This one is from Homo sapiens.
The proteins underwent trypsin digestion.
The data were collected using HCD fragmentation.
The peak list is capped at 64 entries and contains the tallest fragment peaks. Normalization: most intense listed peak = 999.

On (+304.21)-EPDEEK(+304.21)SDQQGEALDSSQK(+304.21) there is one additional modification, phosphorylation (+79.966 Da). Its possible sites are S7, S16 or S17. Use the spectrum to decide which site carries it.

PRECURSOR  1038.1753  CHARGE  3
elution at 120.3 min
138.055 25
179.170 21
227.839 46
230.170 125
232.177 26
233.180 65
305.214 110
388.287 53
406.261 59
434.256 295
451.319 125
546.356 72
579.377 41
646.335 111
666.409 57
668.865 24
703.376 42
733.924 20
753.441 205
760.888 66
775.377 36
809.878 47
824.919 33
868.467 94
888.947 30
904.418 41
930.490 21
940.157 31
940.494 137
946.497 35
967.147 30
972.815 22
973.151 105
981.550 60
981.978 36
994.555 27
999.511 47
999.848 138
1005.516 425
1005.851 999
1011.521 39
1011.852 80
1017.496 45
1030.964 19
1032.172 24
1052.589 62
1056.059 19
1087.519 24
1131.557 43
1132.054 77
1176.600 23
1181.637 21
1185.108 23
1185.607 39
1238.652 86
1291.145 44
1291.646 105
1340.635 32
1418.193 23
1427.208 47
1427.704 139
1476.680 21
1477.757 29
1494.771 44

The modification is placed on S7, which gives (+304.21)-EPDEEK(+304.21)S(+79.97)DQQGEALDSSQK(+304.21). The evidence from y4 at 753.441, y5 at 868.467 and y9 at 1238.652 fits S7 and not S16. y4 at 753.441, y5 at 868.467 and y9 at 1238.652 will fit S7 but will not fit S17.

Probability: 99%
Ions assigned: y1 at 451.319, y2 at 579.377, y3 at 666.409, y4 at 753.441, y5 at 868.467, y6 at 981.550, y7 at 1052.589, y8 at 1181.637, y9 at 1238.652, y11 at 1494.771, b1 at 434.256, b3 at 646.335, b4 at 775.377, b5 at 904.418, b6²⁺ at 668.865, b8²⁺ at 809.878, b12²⁺ at 1030.964, y14-H3PO4²⁺ at 1056.059, y16-H3PO4²⁺ at 1185.108, y18-H3PO4²⁺ at 1291.145, b7-H3PO4²⁺ at 703.376, b8-H3PO4²⁺ at 760.888, b9-H3PO4²⁺ at 824.919, b10-H3PO4²⁺ at 888.947, b12-H3PO4²⁺ at 981.978, b13-H3PO4²⁺ at 1017.496, b15-H3PO4²⁺ at 1131.557, a1 at 406.261, prec-H3PO4³⁺ at 1005.516, prec-H2O³⁺ at 1032.172, tag ion at 305.214, prec-H3PO4³⁺ isotope at 1005.851, b15-H3PO4²⁺ isotope at 1132.054, y16-H3PO4²⁺ isotope at 1185.607, y18-H3PO4²⁺ isotope at 1291.646